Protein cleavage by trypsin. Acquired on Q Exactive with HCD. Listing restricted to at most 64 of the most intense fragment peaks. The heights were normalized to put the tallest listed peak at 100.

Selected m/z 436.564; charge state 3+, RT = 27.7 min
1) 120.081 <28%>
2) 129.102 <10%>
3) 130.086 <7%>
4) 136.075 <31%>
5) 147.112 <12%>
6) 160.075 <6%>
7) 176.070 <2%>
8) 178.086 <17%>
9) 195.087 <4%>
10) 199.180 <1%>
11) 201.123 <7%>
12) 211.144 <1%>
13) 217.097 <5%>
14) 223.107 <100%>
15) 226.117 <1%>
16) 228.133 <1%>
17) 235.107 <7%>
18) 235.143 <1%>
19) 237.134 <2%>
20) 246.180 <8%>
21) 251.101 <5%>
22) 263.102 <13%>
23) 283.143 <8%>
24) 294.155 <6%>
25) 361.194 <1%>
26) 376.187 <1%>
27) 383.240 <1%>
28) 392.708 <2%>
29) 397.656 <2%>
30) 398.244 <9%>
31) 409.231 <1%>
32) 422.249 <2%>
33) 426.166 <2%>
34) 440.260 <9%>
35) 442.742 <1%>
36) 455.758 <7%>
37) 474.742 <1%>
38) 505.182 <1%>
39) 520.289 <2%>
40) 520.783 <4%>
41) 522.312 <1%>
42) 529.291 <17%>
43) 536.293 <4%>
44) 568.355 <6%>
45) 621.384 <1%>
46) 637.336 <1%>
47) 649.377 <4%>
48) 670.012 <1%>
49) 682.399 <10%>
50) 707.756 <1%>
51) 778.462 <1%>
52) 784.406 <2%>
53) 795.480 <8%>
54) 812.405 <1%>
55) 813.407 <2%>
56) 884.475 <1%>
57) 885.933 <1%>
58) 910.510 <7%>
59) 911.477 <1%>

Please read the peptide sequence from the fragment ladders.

Converting the precursor at m/z 436.564 (3+) to neutral mass gives 1306.670 Da.

y series, reading in from the C-terminus, initial value water plus a proton (19.018):
y1 147.112: +128.094 = K
y2 246.180: +99.068 = V
y3 383.240: +137.060 = H
y4 440.260: +57.020 = G
y5 568.355: +128.095 = K
y6 682.399: +114.044 = N
y7 795.480: +113.081 = L/I
y8 910.510: +115.030 = D
Final y -> MH+: 397.17 = unidentified residues

What the steps support is [397.17 Da]DLNKGHVK; they leave the rest open. Mass does not tell L from I, so L stands for either.

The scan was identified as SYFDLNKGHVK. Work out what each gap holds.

Gap 397.17 -> SYF (397.164)
Peptide mass: 1306.667 Da (calculated).

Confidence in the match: 99%
Ion assignments: imm(F) at 120.081, y1-H2O at 129.102, y1-NH3 at 130.086, imm(Y) at 136.075, y1 at 147.112, internal GH at 195.087, a2 at 223.107, internal LN at 228.133, internal FD-CO at 235.107, internal HV at 237.134, y2 at 246.180, b2 at 251.101, internal FD at 263.102, internal GHV at 294.155, internal FDL at 376.187, y3 at 383.240, y7^2+ at 398.244, y4-H2O at 422.249, internal YFD at 426.166, y4 at 440.260, y8^2+ at 455.758, y9-H2O^2+ at 520.289, y9-NH3^2+ at 520.783, y9^2+ at 529.291, y5 at 568.355, y6 at 682.399, y7-NH3 at 778.462, y7 at 795.480, y8 at 910.510